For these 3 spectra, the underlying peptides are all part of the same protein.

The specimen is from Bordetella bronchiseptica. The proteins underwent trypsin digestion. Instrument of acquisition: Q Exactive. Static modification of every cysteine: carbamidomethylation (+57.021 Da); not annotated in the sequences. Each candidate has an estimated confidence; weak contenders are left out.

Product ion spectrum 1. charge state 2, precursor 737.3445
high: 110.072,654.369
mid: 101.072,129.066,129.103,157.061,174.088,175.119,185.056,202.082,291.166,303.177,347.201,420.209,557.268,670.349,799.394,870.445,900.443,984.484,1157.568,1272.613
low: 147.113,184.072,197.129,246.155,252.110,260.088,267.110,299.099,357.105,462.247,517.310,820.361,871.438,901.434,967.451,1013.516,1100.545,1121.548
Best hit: NSDGSLTELHEGSK
How sure: almost certain
Also possible: none close
Fragment annotation:
110.072	imm H
129.103	y1-H2O
147.113	y1
174.088	a2
184.072	b2-H2O
185.056	b2-NH3
202.082	b2
260.088	int(SDG)
267.110	int(HE)
291.166	y3
299.099	b3-H2O
357.105	b4-NH3
420.209	y4
557.268	y5
670.349	y6
799.394	y7
900.443	y8
1013.516	y9
1100.545	y10
1157.568	y11
1272.613	y12

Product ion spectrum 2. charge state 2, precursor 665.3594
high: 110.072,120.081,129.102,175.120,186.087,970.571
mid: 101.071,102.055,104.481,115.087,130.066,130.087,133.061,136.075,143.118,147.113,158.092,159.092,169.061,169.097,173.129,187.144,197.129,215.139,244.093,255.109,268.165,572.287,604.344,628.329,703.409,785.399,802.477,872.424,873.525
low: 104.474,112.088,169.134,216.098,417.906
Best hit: ANSSPAVVTAVTGR
How sure: almost certain
Also possible: none close
Fragment annotation:
112.088	imm R-NH3
158.092	a2
169.061	b2-NH3
175.120	y1
186.087	b2
255.109	b3-H2O
268.165	int(PAV)
604.344	y6
703.409	y7
802.477	y8
873.525	y9
970.571	y10

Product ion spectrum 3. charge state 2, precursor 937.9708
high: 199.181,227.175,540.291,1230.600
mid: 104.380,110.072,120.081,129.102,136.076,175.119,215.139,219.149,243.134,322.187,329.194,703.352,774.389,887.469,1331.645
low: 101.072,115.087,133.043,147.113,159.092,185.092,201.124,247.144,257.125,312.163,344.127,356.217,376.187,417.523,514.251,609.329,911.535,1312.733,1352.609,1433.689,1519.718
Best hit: ILESTTPMDLAYPNPGR
How sure: almost certain
Also possible: none close
Fragment annotation:
136.076	imm Y
175.119	y1
199.181	a2
215.139	int(LE-CO)
227.175	b2
243.134	int(LE)
312.163	y3-NH3
329.194	y3
344.127	int(PMD)
356.217	b3
540.291	y5
703.352	y6
774.389	y7
887.469	y8
1230.600	y11
1331.645	y12
1519.718	y14

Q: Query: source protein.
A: Type I secretion C-terminal target domain protein, VC_A0849 subclass family (L490_0941, A0ABR4RGS8).